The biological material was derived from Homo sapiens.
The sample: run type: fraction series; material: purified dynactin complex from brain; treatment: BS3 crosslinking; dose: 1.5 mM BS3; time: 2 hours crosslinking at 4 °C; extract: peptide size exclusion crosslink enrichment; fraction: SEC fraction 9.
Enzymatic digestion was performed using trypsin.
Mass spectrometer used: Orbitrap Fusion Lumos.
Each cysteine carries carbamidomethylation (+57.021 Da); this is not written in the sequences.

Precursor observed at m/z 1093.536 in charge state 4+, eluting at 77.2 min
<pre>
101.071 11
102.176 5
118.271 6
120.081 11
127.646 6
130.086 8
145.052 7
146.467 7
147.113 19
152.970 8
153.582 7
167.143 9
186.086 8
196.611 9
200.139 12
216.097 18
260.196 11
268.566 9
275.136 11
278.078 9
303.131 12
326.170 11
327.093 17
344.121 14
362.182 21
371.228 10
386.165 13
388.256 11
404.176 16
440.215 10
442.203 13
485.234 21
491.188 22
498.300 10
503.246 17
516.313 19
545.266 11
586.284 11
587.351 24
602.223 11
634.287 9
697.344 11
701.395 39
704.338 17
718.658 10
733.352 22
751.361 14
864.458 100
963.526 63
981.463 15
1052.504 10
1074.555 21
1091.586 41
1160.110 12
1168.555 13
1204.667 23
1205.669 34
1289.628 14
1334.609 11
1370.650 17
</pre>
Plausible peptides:
1) TSSQVTFPIDFFEHNQQLTDVEFGGNDLLQVYNAQQIK: 90%
Modifications: none; Theoretical neutral mass: 4370.1131 Da; Observed mass: 4370.115 Da; Residues the ladder does not order: T1-Q4, T6-F7, P8-F12, E13-L28
What each peak is: 101.071 imm(Q) | 120.081 imm(F) | 130.086 y1-NH3 | 147.113 y1 | 186.086 NA internal | 216.097 SQ internal | 260.196 y2 | 303.131 SSQ internal | 326.170 PID internal | 344.121 GGND internal | 371.228 y3-NH3 | 386.165 b4-H2O | 388.256 y3 | 404.176 b4 | 442.203 NAQQ internal | 485.234 b5-H2O | 498.300 y4-H2O | 503.246 b5 | 516.313 y4 | 586.284 b6-H2O | 587.351 y5 | 701.395 y6 | 733.352 b7-H2O | 751.361 b7 | 864.458 y7 | 963.526 y8 | 1074.555 y9-NH3 | 1091.586 y9 | 1204.667 y10 | 1205.669 y10 M+1 | 1370.650 b12